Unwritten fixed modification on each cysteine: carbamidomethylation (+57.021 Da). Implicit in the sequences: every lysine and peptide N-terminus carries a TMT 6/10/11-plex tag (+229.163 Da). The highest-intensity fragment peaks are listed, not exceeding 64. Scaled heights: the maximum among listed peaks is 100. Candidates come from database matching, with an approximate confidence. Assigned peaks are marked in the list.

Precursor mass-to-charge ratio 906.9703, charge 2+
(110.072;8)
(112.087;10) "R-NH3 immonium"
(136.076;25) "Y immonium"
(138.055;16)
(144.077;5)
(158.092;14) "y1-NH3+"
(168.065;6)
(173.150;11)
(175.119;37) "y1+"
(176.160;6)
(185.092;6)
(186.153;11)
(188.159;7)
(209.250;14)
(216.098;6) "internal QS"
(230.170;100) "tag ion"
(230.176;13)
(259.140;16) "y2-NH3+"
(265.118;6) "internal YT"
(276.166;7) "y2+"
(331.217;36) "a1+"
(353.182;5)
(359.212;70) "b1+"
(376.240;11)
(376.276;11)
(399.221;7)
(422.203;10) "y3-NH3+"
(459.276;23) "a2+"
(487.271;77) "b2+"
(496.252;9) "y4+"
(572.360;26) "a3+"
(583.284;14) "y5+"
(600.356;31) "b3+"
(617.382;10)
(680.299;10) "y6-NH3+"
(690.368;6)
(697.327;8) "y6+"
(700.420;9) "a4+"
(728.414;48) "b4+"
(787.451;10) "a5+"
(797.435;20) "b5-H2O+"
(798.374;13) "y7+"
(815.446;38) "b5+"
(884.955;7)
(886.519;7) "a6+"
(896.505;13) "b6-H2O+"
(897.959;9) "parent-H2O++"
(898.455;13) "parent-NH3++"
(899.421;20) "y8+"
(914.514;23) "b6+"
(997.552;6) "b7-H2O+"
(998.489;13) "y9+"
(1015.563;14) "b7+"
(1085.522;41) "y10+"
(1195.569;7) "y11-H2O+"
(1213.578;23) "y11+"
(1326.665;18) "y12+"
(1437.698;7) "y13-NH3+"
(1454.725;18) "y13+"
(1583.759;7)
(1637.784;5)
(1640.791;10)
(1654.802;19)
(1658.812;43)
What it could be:
- EQLQSVTTNSGYTR (0.99)
Intensity explained: 79%
Backbone bonds with an ion: 12 of 13
Protein's organism: Homo sapiens

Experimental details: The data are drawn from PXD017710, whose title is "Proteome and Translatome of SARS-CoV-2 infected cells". The biological material was derived from Homo sapiens. Sample details: run type: fraction series; material: cells; fraction: 2. The protease here was trypsin. Peptides were fragmented with HCD and the spectra were recorded on Q Exactive HF.